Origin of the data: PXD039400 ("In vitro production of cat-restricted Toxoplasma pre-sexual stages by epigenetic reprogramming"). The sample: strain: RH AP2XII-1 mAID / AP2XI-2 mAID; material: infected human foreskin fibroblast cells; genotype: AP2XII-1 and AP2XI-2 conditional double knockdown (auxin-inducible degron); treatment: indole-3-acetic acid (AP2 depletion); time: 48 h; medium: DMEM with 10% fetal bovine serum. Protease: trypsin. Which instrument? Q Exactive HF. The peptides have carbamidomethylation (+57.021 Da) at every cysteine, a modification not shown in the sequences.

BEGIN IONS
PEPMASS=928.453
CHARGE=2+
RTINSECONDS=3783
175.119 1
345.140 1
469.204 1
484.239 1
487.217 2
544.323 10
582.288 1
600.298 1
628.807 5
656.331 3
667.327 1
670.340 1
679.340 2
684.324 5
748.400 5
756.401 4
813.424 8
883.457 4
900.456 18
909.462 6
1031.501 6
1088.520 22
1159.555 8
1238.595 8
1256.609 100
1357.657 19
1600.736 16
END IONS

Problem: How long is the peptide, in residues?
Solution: Peptide length = 20 residues.

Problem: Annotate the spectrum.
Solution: 175.119 -> y(1), 345.140 -> internal GGET, 544.323 -> y(5), 582.288 -> b(7)-H2O, 600.298 -> b(7), 628.807 -> y(13)++, 756.401 -> y(7), 813.424 -> y(8), 900.456 -> y(9), 1031.501 -> y(10), 1088.520 -> y(11), 1159.555 -> y(12), 1238.595 -> y(13)-H2O, 1256.609 -> y(13), 1357.657 -> y(14), 1600.736 -> y(17)

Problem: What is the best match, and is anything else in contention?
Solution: AAIGGETPAGMSGPDGNVVR
Confidence in the match: 0.99

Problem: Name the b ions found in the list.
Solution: b7.

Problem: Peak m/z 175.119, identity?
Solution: That peak, m/z 175.119, is y(1): the last residue (R), charge 1+.

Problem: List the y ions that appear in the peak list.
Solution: y1, y5, y7, y8, y9, y10, y11, y12, y13, y14 and y17.